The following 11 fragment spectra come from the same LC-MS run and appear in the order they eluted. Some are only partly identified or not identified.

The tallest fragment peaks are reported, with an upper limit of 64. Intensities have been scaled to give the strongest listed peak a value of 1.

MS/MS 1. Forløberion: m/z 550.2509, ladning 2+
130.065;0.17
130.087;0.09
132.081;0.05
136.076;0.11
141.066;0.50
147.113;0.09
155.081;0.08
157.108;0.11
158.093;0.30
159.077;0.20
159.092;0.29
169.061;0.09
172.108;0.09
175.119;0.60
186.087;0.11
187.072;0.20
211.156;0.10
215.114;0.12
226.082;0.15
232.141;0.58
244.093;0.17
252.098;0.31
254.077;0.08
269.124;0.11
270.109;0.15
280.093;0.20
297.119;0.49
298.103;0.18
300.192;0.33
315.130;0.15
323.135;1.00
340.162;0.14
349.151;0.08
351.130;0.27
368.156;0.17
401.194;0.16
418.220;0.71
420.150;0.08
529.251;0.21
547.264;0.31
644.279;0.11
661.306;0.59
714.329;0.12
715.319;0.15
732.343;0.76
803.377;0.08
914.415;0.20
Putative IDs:
  AD[Dehydrated]QAANEWGR, fairly high, 85%
Backbone bonds with an ion: 8 of 9; Measured neutral mass: 1098.487 Da
Annotation: a2 141.066 | y1-H2O 157.108 | y1-NH3 158.093 | Imm-W 159.092 | b2 169.061 | y1 175.119 | int. AN 186.087 | y2-NH3 215.114 | int. D[Dehydrated]Q 226.082 | y2 232.141 | int. NE 244.093 | a3 269.124 | b3-NH3 280.093 | b3 297.119 | int. ANE 315.130 | a4 340.162 | b4-NH3 351.130 | b4 368.156 | y3-NH3 401.194 | y3 418.220 | y4-H2O 529.251 | y4 547.264 | y5-NH3 644.279 | y5 661.306 | y6-H2O 714.329 | y6-NH3 715.319 | y6 732.343 | y7 803.377 | y8-NH3 914.415

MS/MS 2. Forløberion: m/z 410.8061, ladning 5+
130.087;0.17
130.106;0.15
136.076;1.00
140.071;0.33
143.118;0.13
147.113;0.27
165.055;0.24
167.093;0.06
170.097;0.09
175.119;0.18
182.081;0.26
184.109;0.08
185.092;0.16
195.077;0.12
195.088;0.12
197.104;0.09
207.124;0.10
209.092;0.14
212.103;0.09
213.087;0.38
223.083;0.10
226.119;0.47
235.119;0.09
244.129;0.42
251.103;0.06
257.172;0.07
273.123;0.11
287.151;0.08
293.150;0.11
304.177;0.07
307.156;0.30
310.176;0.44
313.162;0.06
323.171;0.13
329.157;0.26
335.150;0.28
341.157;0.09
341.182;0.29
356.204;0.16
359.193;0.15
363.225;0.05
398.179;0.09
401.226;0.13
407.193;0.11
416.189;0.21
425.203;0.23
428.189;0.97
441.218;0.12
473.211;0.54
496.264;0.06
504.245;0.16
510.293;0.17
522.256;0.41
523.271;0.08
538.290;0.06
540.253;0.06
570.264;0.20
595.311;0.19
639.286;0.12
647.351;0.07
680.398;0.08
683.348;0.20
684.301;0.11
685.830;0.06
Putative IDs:
  [Carbamidomethyl]-SGRDPNHFRPHGLPDKY, very low, 35%
Measured neutral mass: 2048.994 Da
Annotation: Imm-Y 136.076 | y1 182.081 | y2-NH3 293.150 | y2 310.176 | int. GRD 329.157 | b3-NH3 341.157 | int. PDK 341.182 | y3-H2O 407.193 | y3 425.203 | b4 473.211 | y4-H2O 504.245 | y4 522.256 | int. HFRP 538.290 | b5 570.264 | b6 684.301

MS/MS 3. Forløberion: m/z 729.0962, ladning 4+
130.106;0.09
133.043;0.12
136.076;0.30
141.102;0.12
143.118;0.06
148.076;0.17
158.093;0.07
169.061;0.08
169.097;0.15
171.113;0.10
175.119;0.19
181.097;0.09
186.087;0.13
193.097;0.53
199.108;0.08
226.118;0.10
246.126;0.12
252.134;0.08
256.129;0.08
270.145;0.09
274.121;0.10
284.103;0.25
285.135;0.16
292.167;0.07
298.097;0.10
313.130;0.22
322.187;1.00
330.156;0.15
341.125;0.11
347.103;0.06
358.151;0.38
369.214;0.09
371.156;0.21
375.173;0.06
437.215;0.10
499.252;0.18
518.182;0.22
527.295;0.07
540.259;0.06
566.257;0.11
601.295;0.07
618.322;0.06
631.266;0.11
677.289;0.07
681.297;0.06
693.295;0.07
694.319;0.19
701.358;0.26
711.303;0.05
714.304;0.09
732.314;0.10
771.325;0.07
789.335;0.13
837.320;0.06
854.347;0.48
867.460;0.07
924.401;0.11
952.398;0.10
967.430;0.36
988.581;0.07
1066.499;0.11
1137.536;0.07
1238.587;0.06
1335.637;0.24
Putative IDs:
  [Carbamidomethyl]-YHC[Carbamidomethyl]LTGYKPASDKPTAVIC[Carbamidomethyl]QEDFR, medium, 70%
  YH[Carbamidomethyl]C[Carbamidomethyl]LTGYKPASDKPTAVIC[Carbamidomethyl]QEDFR, very low, 5%
Localization is not certain.
Measured neutral mass: 2912.356 Da
Annotation, assuming the first: Imm-C(cam) 133.043 | Imm-Y 136.076 | int. PA-CO 141.102 | int. AV-CO 143.118 | y1-NH3 158.093 | int. PA 169.097 | int. AV 171.113 | y1 175.119 | int. PT-H2O 181.097 | a1 193.097 | int. PT 199.108 | int. C[Carbamidomethyl]L-CO 246.126 | int. PTA-H2O 252.134 | int. PAS 256.129 | int. PTA 270.145 | int. C[Carbamidomethyl]L 274.121 | int. YK 292.167 | int. HC[Carbamidomethyl] 298.097 | y2 322.187 | a2 330.156 | b2 358.151 | int. PTAV 369.214 | int. PASD 371.156 | int. C[Carbamidomethyl]LT 375.173 | y3 437.215 | int. PASDK 499.252 | b3 518.182 | y4 566.257 | b4 631.266 | y5-NH3 677.289 | y5 694.319 | b5-H2O 714.304 | b5 732.314 | b6-H2O 771.325 | b6 789.335 | y6-NH3 837.320 | y6 854.347 | a7 924.401 | b7 952.398 | y7 967.430 | y8 1066.499 | y9 1137.536 | y10 1238.587

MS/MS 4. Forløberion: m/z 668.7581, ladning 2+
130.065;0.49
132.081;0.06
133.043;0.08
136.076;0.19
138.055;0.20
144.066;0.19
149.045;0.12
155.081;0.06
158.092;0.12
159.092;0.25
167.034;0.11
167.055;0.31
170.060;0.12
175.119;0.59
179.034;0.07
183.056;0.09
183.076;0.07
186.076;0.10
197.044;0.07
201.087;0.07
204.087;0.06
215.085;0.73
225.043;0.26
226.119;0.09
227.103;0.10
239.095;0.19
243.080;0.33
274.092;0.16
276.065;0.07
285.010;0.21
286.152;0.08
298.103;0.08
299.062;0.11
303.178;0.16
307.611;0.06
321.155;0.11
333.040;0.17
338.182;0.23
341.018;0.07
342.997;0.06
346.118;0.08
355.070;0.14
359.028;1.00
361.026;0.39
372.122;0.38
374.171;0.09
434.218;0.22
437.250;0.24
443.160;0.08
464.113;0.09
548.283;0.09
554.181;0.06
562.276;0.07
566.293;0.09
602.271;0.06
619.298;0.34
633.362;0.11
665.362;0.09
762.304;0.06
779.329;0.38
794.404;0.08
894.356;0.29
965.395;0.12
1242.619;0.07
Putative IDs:
  C[Pyro-carbamidomethyl]VEADC[Carbamidomethyl]GQMQR, medium, 75%
Measured neutral mass: 1335.502 Da
Annotation: Imm-C(cam) 133.043 | y1-NH3 158.092 | y1 175.119 | a2 215.085 | b2 243.080 | y2-NH3 286.152 | y2 303.178 | int. C[Carbamidomethyl]GQ 346.118 | b3 372.122 | y3 434.218 | b4 443.160 | y4 562.276 | y5-NH3 602.271 | y5 619.298 | y6-NH3 762.304 | y6 779.329 | y7 894.356 | y8 965.395

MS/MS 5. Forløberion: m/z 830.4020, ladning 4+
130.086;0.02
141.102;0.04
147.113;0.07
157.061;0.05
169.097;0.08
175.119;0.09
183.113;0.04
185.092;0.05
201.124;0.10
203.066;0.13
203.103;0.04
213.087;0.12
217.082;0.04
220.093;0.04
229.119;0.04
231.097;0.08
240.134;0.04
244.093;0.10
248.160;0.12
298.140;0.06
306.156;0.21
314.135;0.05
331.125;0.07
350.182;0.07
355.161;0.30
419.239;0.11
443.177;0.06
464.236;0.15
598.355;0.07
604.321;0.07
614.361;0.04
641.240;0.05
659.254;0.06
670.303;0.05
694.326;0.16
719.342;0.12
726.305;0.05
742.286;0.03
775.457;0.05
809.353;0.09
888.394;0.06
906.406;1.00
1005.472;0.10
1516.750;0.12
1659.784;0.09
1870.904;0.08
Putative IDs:
  PEHLGQGGVQREEVPAADLSDQVPDTESETK, fairly high, 90%
Backbone bonds with an ion: 10 of 30; Measured neutral mass: 3317.579 Da
Annotation: y1-NH3 130.086 | int. PA-CO 141.102 | y1 147.113 | int. PA 169.097 | int. LS-H2O 183.113 | int. PD-CO 185.092 | int. LS 201.124 | int. SD 203.066 | int. TE-CO 203.103 | int. PD 213.087 | int. DT 217.082 | int. EV 229.119 | int. TE 231.097 | int. PAA 240.134 | int. DQ 244.093 | y2 248.160 | int. PDT 314.135 | int. SDQ 331.125 | int. PAAD 355.161 | int. PDTE 443.177 | y4 464.236 | int. PDTESE 659.254 | y6 694.326 | b7 719.342 | y7 809.353 | y8-H2O 888.394 | y8 906.406 | y9 1005.472 | b14 1516.750 | precursor 2+ 1659.784 | b18 1870.904

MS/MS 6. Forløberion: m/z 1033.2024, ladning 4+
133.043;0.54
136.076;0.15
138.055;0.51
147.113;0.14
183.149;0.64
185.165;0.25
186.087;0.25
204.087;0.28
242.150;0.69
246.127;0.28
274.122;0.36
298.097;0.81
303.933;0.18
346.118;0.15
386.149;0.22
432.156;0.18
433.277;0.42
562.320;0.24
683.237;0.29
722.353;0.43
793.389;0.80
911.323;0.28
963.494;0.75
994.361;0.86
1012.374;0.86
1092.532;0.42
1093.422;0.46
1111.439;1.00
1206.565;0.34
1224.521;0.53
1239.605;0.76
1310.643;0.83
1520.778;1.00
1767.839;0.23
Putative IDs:
  KC[Carbamidomethyl]HPC[Carbamidomethyl]QN[Deamidated]GGTVIQM[Oxidation]DGQC[Carbamidomethyl]LC[Carbamidomethyl]SC[Carbamidomethyl]PIAFEGIAC[Carbamidomethyl]ETGKK isolated at M+1, medium, 75%
Measured neutral mass: 4128.780 Da (M+1 peak)
Annotation: Imm-C(cam) 133.043 | y1 147.113 | int. GIA 242.150 | int. GQC[Carbamidomethyl] 346.118 | int. PC[Carbamidomethyl]Q 386.149 | y4 433.277 | y5 562.320 | y6 722.353 | y7 793.389 | y9 963.494 | y10 1092.532 | y11 1239.605 | y12 1310.643 | y14 1520.778 | y16 1767.839

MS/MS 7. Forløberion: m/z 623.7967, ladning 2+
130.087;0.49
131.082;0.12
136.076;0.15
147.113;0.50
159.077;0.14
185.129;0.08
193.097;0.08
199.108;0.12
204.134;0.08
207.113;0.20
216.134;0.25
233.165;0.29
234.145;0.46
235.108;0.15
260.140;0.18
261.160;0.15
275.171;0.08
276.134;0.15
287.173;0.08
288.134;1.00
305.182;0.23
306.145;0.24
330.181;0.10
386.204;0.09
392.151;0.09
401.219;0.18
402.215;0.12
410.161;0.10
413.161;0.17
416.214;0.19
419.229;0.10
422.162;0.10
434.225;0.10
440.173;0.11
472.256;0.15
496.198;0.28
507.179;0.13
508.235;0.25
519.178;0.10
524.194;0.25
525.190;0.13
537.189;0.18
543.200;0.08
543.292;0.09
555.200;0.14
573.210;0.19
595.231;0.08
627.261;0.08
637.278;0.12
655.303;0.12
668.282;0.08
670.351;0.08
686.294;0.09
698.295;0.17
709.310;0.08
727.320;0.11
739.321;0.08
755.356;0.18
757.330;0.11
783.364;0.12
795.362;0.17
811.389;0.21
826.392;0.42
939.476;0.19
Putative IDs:
  ASFLAAIDEASK and an aluminium ion in place of three protons (+23.958 Da), position not fixed by the fragments, fairly high, 90%
Measured neutral mass: 1245.579 Da
Annotation: y1-NH3 130.087 | a2 131.082 | y1 147.113 | b2 159.077 | int. LA 185.129 | int. SF-CO 207.113 | y2-H2O 216.134 | int. FL-CO 233.165 | y2 234.145 | int. SF 235.108 | int. FL 261.160 | y3-H2O 287.173 | b3-H2O 288.134 | y3 305.182 | b3 306.145 | b4-H2O 401.219 | y4-H2O 416.214 | b4 419.229 | y4 434.225 | b5-H2O 472.256 | b6-H2O 543.292 | y5-H2O 555.200 | y5 573.210 | y6-H2O 668.282 | y6 686.294 | y7-H2O 739.321 | y7 757.330 | b8-H2O 795.362

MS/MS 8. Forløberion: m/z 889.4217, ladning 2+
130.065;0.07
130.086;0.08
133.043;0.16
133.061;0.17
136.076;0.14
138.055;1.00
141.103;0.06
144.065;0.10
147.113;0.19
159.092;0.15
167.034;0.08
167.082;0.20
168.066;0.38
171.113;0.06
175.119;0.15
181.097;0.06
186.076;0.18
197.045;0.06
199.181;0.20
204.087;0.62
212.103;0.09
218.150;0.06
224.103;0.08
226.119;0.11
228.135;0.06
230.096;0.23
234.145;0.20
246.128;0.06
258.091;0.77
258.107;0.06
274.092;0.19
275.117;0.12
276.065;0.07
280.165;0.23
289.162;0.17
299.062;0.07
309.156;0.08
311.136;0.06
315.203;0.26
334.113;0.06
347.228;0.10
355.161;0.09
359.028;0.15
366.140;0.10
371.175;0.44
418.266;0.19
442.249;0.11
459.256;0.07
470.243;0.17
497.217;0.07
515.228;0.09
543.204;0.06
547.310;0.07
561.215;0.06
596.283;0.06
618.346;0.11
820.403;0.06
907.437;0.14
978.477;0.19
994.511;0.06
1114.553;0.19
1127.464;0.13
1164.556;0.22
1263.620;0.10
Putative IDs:
  GSPC[Carbamidomethyl]LVWASSDAEALSK, high, 99%
Backbone bonds with an ion: 11 of 16; Measured neutral mass: 1776.829 Da
Annotation: y1-NH3 130.086 | Imm-C(cam) 133.043 | y1 147.113 | Imm-W 159.092 | b3-H2O 224.103 | y2 234.145 | y3 347.228 | int. PC[Carbamidomethyl]L 371.175 | y4 418.266 | int. PC[Carbamidomethyl]LV 470.243 | b5-H2O 497.217 | b5 515.228 | y5 547.310 | b6-H2O 596.283 | y6 618.346 | y8 820.403 | y9 907.437 | y10 978.477 | y11 1164.556 | y12 1263.620

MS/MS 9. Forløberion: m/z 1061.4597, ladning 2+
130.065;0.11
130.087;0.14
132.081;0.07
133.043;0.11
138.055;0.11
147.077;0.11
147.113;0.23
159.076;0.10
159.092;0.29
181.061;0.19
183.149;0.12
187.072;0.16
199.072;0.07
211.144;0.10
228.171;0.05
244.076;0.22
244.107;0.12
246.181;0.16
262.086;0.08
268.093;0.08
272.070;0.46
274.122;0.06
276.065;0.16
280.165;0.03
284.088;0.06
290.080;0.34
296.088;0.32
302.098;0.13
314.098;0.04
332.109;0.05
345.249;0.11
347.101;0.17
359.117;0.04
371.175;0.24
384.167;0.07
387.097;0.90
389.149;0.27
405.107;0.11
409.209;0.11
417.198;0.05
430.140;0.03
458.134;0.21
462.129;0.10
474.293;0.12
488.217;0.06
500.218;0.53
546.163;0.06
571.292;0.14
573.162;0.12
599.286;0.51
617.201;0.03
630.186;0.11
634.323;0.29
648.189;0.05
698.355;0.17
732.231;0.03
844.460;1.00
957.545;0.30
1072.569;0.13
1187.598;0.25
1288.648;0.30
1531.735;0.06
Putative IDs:
  EC[Carbamidomethyl]DADGWTN[Deamidated]DIPLC[Carbamidomethyl]EVVK, high, 99%
Backbone bonds with an ion: 14 of 17; Measured neutral mass: 2120.905 Da
Annotation: y1-NH3 130.087 | Imm-C(cam) 133.043 | y1 147.113 | int. DA-CO 159.076 | Imm-W 159.092 | int. IP-CO 183.149 | int. DA 187.072 | int. IP 211.144 | y2-H2O 228.171 | int. GW 244.107 | y2 246.181 | a2 262.086 | b2-H2O 272.070 | int. LC[Carbamidomethyl] 274.122 | int. C[Carbamidomethyl]D 276.065 | b2 290.080 | int. DAD 302.098 | int. TN[Deamidated]D-H2O 314.098 | int. TN[Deamidated]D 332.109 | y3 345.249 | int. C[Carbamidomethyl]DA 347.101 | int. DADG 359.117 | int. PLC[Carbamidomethyl] 371.175 | b3-H2O 387.097 | int. C[Carbamidomethyl]EV 389.149 | b3 405.107 | b4-H2O 458.134 | int. C[Carbamidomethyl]DAD 462.129 | y4 474.293 | int. C[Carbamidomethyl]EVV 488.217 | int. PLC[Carbamidomethyl]E 500.218 | b5-H2O 573.162 | int. PLC[Carbamidomethyl]EV 599.286 | b6-H2O 630.186 | y5 634.323 | b6 648.189 | int. PLC[Carbamidomethyl]EVV 698.355 | y7 844.460 | y8 957.545 | y9 1072.569 | y10 1187.598 | y11 1288.648 | y13 1531.735

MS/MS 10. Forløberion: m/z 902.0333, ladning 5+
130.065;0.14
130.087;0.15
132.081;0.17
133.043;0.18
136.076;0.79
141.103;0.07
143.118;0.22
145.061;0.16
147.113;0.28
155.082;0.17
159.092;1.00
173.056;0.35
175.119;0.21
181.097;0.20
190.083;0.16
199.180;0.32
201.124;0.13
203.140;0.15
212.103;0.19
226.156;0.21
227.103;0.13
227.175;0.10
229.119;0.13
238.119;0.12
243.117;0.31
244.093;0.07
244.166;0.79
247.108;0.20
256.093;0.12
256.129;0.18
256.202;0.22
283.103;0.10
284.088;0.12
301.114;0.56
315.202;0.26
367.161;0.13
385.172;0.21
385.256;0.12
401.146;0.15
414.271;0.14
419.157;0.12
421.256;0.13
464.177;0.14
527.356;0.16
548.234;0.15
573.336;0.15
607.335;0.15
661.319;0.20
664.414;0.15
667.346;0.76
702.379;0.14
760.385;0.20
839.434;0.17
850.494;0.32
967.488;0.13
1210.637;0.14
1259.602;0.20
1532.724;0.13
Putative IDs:
  GDQYC[Carbamidomethyl]GGLLERPSGSFTTPNWPDRDYPAGVTC[Carbamidomethyl]VWHIVAPK isolated at M+2, fairly high, 85%
Backbone bonds with an ion: 11 of 39; Measured neutral mass: 4505.130 Da (M+2 peak)
Annotation: y1-NH3 130.087 | Imm-C(cam) 133.043 | Imm-Y 136.076 | a2 145.061 | y1 147.113 | Imm-W 159.092 | b2 173.056 | int. LL-CO 199.180 | int. VT 201.124 | int. PN 212.103 | y2-H2O 226.156 | int. LL 227.175 | int. DQ 244.093 | y2 244.166 | b3-H2O 283.103 | b3-NH3 284.088 | b3 301.114 | y3 315.202 | y4 414.271 | int. HIVA 421.256 | b4 464.177 | y5 527.356 | y6 664.414 | y7 850.494 | y10 1210.637

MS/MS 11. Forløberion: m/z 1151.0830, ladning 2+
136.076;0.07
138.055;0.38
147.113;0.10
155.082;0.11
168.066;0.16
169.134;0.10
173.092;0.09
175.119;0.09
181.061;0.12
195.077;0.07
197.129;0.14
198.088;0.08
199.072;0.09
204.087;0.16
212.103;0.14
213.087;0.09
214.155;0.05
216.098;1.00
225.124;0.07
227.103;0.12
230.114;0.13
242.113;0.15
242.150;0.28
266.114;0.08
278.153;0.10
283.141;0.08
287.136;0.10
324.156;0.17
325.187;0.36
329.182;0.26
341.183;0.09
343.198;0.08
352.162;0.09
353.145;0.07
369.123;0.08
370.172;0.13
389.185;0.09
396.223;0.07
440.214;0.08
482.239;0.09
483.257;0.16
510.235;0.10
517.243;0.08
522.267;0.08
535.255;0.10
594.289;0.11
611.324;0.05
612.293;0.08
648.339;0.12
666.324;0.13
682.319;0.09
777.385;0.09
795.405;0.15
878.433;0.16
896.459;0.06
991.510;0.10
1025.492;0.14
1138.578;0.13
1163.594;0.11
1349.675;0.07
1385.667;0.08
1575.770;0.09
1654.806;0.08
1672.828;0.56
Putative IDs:
  SQLQTAPPEWTALTEIQ[Deamidated]QMK, low, 55%
  SQLQTAPPEWTALTEIQQ[Deamidated]MK, very low, 35%
Localization is not certain.
Measured neutral mass: 2300.151 Da
Annotation, assuming the first: y1 147.113 | int. TA-H2O 155.082 | int. TA 173.092 | b2-H2O 198.088 | b2-NH3 199.072 | int. QT-H2O 212.103 | int. QL-CO 214.155 | b2 216.098 | int. PE 227.103 | int. QT 230.114 | int. QL 242.150 | y2 278.153 | int. PPE 324.156 | int. LQT-H2O 325.187 | b3 329.182 | int. LQT 343.198 | y3-NH3 389.185 | b4-NH3 440.214 | int. PPEW 510.235 | y4-H2O 517.243 | y4 535.255 | y5 648.339 | int. PPEWTA 682.319 | y6 777.385 | y7 878.433 | y8 991.510 | y10 1163.594 | y11 1349.675 | y13 1575.770 | y14-H2O 1654.806 | y14 1672.828

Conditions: The sample under study is from Equus caballus. Conditions of this sample: material: synovial fluid; health: healthy; collection: post mortem, abattoir; extract: ProteoMiner low-abundance protein enrichment, on-bead tryptic digest. Protease: trypsin. Measured on Q Exactive.